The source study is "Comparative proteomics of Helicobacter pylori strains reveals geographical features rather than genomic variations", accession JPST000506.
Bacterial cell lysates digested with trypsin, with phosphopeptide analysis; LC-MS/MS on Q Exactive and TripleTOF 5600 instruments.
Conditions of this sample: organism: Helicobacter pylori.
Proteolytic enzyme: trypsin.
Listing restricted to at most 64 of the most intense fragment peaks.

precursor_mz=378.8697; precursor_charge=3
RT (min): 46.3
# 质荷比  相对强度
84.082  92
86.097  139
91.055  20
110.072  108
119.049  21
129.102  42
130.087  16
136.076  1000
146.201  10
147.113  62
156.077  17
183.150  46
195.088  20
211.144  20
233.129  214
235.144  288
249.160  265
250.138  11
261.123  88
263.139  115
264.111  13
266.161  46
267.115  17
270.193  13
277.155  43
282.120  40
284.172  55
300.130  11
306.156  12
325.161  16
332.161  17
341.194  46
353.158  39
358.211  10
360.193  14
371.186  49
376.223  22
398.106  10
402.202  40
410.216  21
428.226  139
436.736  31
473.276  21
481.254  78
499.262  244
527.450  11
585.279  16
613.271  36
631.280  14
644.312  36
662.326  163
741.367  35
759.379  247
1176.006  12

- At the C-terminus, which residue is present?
  Lysine [K].

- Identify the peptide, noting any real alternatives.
  #1 VYLPYASGHK: 99%

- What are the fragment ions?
  84.08 is Imm-K-NH3 | 86.10 is Imm-L/I | 110.07 is Imm-H | 129.10 is y1-H2O | 130.09 is y1-NH3 | 136.08 is Imm-Y | 147.11 is y1 | 183.15 is int(LP-CO) | 195.09 is int(GH) | 211.14 is int(LP) | 233.13 is int(PY-CO) | 235.14 is a2 | 249.16 is int(YL-CO) | 250.14 is y5^2 | 261.12 is int(PY) | 263.14 is b2 | 264.11 is int(SGH-H2O) | 266.16 is y2-H2O | 277.16 is int(YL) | 282.12 is int(SGH) | 284.17 is y2 | 332.16 is int(PYA) | 341.19 is y3 | 353.16 is int(ASGH) | 358.21 is b3-H2O | 371.19 is y7-H2O^2 | 376.22 is b3 | 410.22 is y4-H2O | 428.23 is y4 | 436.74 is y8^2 | 473.28 is b4 | 481.25 is y5-H2O | 499.26 is y5 | 613.27 is int(PYASGH) | 644.31 is y6-H2O | 662.33 is y6 | 741.37 is y7-H2O | 759.38 is y7